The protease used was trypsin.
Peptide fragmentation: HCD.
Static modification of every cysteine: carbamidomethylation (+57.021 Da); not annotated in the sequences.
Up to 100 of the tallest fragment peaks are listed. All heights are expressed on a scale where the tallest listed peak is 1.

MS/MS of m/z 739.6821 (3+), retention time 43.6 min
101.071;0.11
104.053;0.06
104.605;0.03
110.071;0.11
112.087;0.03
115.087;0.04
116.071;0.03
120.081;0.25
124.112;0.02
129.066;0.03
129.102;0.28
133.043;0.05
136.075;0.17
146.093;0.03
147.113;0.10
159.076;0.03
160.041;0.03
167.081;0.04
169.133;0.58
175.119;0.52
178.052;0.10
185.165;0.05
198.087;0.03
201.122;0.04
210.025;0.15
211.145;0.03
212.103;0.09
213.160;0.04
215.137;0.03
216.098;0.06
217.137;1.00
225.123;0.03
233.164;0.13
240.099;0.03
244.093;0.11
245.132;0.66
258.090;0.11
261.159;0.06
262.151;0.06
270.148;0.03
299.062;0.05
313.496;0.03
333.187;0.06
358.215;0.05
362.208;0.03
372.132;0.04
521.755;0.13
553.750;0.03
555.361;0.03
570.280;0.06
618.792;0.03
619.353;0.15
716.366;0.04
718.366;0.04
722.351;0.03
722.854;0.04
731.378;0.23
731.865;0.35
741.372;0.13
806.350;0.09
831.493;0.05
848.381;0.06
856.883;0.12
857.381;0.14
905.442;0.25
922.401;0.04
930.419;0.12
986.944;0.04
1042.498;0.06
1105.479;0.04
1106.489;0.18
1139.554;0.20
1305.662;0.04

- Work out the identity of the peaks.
  217.137: a2
245.132: b2
175.119: y1
905.442: y9
120.081: imm(F)
1139.554: y11
619.353: y6
857.381: y16(2+)+i
521.755: y10(2+)
233.164: internal-LF-CO
930.419: y17(2+)
856.883: y16(2+)
110.071: imm(H)
244.093: internal-NE
212.103: internal-NP
806.350: y15(2+)
570.280: y11(2+)
261.159: internal-LF
1042.498: y10
104.053: imm(M)
333.187: y3
262.151: y2
216.098: internal-TN
358.215: b3
716.366: y7-H2O
198.087: internal-TN-H2O
112.087: imm(R-NH3)
618.792: y12-NH3(2+)
159.076: internal-SA
362.208: internal-LFT

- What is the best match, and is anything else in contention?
  IMLFTNEDNPHGNDSAKASR
How sure: 99%

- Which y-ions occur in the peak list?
  y1, y2, y3, y6, y9, y10, y11, y15, y16 and y17.